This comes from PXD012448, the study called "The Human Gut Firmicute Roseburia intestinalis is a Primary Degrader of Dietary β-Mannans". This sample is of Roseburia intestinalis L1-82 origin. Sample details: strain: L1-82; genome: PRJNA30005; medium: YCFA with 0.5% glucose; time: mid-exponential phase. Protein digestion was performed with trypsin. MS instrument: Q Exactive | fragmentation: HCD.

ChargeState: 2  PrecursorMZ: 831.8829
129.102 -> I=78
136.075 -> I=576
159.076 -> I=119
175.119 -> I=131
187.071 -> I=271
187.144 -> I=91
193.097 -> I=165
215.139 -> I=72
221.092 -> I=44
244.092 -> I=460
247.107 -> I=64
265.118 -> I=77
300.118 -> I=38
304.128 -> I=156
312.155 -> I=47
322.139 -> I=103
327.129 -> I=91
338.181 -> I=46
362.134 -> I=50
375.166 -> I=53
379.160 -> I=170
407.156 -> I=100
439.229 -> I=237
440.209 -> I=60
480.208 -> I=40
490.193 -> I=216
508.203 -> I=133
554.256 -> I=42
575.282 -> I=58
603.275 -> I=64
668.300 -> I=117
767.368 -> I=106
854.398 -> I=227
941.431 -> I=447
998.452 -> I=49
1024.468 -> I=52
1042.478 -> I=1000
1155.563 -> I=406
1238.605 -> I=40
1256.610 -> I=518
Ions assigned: 175.119 y1, 338.181 y2, 439.229 y3, 554.256 y4, 668.300 y5, 767.368 y6, 854.398 y7, 941.431 y8, 1042.478 y9, 1155.563 y10, 1256.610 y11, 187.071 b2, 244.092 b3, 407.156 b4, 508.203 b5, 1024.468 y9-H2O, 1238.605 y11-H2O, 490.193 b5-H2O, 603.275 b6-H2O, 159.076 a2, 379.160 a4, 480.208 a5, 187.144 internal-TI-CO, 193.097 internal-GY-CO, 215.139 internal-TI, 221.092 internal-GY, 247.107 internal-YT-H2O, 265.118 internal-YT, 304.128 internal-GYT-H2O, 322.139 internal-GYT, 136.075 imm Y
Candidate: DAGYTITSSVNDTYR
Confidence in the match: confident
Precursor mass error: -1.2 ppm
Cleavages seen: 13 of 14
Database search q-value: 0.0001
Measured neutral mass: 1661.751 Da